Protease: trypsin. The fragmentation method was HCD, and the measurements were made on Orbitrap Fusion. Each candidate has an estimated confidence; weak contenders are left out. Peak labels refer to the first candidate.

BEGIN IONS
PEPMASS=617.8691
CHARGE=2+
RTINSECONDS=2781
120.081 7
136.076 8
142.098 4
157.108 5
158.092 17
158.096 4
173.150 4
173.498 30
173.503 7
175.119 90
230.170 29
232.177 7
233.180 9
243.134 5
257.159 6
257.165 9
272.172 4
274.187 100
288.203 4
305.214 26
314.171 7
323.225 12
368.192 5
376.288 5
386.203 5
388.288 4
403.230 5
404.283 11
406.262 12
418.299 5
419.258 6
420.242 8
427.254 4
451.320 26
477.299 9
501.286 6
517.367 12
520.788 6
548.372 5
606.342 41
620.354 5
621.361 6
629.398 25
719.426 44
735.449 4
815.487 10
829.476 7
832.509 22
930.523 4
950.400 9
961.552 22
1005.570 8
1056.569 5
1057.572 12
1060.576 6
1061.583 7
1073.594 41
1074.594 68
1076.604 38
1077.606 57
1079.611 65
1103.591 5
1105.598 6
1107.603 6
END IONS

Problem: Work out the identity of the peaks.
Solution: y1 +R = 175.12 | y2 +V = 274.19 | y3 +E = 403.23 | y5 +LL = 629.40 | y7 +AE = 829.48 | b1 +[+304.2071]-T = 406.26 | b2 +A = 477.30 | b3 +E = 606.34 | b4 +L = 719.43 | b5 +L = 832.51 | b6 +E = 961.55 | y1-18 = 157.11 | y1-17 = 158.09 | y2-17 = 257.16 | y3-17 = 386.20 | internal AEL = 314.17 | internal AELL = 427.25 | intact tag = 305.21

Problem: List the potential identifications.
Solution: [+304.2071]-TAELLEVR
Assignment confidence: very strong, 99%
Not ruled out: -

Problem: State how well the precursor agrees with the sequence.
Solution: Calculated m/z 617.8699 implies an error of -1.4 ppm.

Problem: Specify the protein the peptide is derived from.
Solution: Protein ZNF365 (Znf365, Q5PQS2), residues 192 to 199 (other genes whose proteins hold it: 1).

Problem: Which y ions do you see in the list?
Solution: y1, y2, y3, y5 and y7.